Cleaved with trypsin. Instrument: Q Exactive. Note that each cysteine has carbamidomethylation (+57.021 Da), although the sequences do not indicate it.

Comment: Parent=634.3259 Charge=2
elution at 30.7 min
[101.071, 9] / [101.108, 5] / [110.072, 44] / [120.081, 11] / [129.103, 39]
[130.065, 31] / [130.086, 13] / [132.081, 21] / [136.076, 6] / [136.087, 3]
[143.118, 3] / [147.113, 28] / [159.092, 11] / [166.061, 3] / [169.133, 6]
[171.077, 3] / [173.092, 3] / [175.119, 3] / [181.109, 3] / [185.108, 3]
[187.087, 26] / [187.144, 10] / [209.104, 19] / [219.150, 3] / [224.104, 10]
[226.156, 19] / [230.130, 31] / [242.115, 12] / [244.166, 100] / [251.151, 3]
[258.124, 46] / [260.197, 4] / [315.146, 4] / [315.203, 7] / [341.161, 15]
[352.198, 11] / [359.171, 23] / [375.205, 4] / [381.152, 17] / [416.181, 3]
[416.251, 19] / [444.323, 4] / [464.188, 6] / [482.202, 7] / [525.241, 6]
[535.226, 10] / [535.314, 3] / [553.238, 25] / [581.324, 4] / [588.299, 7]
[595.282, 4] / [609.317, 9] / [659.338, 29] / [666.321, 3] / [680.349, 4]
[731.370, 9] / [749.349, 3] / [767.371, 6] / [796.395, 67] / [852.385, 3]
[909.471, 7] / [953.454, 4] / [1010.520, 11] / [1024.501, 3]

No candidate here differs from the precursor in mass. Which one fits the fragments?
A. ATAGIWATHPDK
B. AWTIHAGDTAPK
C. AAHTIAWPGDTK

Candidate B. b and y ions matched to peaks: 4 for A, 14 for B and 1 for C.

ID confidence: confident
Labelled peaks:
immonium K: 101.108
immonium H: 110.072
y1-H2O: 129.103
y1-NH3: 130.086
y1: 147.113
immonium W: 159.092
int. TA: 173.092
int. HA-CO: 181.109
int. HA: 209.104
y2-H2O: 226.156
a2: 230.130
y2: 244.166
int. IH: 251.151
b2: 258.124
y3: 315.203
b3-H2O: 341.161
int. TIH: 352.198
b3: 359.171
int. HAGD: 381.152
y4: 416.251
a5: 581.324
y6: 588.299
b5: 609.317
y7: 659.338
b6: 680.349
y8: 796.395
y9: 909.471
b9: 953.454
y10: 1010.520